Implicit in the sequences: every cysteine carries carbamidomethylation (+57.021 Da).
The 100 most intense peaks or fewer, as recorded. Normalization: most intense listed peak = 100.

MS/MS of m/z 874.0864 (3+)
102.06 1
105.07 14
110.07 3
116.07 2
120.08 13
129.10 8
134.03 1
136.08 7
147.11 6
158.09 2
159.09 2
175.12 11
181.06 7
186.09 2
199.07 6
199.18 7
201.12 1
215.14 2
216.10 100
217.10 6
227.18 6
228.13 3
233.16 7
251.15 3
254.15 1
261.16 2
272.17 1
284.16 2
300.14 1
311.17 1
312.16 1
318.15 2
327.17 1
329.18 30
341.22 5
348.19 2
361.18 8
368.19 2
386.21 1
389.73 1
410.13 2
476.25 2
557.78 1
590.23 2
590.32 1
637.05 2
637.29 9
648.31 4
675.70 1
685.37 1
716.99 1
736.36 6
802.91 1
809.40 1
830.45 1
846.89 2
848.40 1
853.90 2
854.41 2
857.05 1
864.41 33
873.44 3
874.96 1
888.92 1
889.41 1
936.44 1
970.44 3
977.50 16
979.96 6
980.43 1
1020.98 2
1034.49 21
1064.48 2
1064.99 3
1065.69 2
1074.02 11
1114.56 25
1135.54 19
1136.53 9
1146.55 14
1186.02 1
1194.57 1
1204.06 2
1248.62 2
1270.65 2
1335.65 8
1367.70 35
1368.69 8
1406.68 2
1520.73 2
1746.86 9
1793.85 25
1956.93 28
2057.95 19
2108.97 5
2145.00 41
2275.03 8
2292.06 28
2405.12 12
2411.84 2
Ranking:
- SQIFSTYSD[Dehydrated]NQPGVHIQVFEGER (confidence 80%)
- SQIFSTYS[Dehydrated]DNQPGVHIQVFEGER (confidence 5%)
Fragment annotation, assuming the first: 102.06 [Imm-E] | 110.07 [Imm-H] | 120.08 [Imm-F] | 136.08 [Imm-Y] | 158.09 [y1-NH3] | 175.12 [y1] | 199.07 [b2-NH3] | 216.10 [b2] | 217.10 [b2 isotope] | 228.13 [QV internal] | 233.16 [IF-CO internal] | 251.15 [HI internal] | 261.16 [IF internal] | 311.17 [b3-H2O] | 312.16 [b3-NH3] | 329.18 [b3] | 341.22 [IQV internal] | 348.19 [IFS internal] | 361.18 [y3] | 476.25 [b4] | 557.78 [y9 2+] | 637.29 [y5] | 736.36 [y6] | 809.40 [b7-H2O] | 853.90 [y15 2+] | 854.41 [y15 2+ isotope] | 864.41 [y7] | 888.92 [y16-NH3 2+] | 970.44 [y17-NH3 2+] | 977.50 [y8] | 1020.98 [y18-NH3 2+] | 1064.48 [y19-NH3 2+] | 1114.56 [y9] | 1146.55 [y20 2+] | 1194.57 [y21-NH3 2+] | 1270.65 [y11] | 1367.70 [y12] | 1793.85 [y16] | 1956.93 [y17] | 2057.95 [y18] | 2145.00 [y19] | 2275.03 [y20-NH3] | 2292.06 [y20] | 2405.12 [y21]

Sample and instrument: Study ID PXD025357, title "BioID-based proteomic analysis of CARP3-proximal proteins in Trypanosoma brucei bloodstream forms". This one is from Trypanosoma brucei. Experimental condition: material: cells; time: bloodstream form. Protein cleavage by trypsin. The spectra were recorded on Q Exactive. Charge deconvolution was applied to those fragments whose charge was readable.